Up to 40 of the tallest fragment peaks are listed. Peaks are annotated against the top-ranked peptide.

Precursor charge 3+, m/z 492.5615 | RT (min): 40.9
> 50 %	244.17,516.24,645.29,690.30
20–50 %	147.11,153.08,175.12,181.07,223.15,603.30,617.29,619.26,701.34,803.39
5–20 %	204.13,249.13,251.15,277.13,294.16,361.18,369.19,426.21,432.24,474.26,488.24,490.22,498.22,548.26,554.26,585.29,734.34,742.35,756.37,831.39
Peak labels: 147.11 [y1], 244.17 [y2], 474.26 [y4], 603.30 [y5], 734.34 [y6], 831.39 [y7], 516.24 [b4], 645.29 [b5], 585.29 [y5-H2O], 369.19 [b3-H2O], 488.24 [a4], 617.29 [a5]
Leading candidate: ERTEEPMETEPK
Estimated probability: 99%
Calculated monoisotopic mass: 1474.6610 Da
Error: +1.1 ppm
Cleavages seen: 7 of 11
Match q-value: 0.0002
From protein: Chromodomain-helicase-DNA-binding protein 4 (CHD4, Q14839)
Protein positions: 1625-1636
Precursor neutral mass: 1474.663 Da
Order not fixed by the main ion series: E1-E4, T9-E10

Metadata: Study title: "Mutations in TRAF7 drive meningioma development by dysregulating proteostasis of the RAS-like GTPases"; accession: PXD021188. The origin of the sample is Homo sapiens. Sample conditions: material: primary meningeal cells; extract: tryptic digest, total proteome. Peptides were generated by digestion with trypsin. Instrument of acquisition: Q Exactive HF.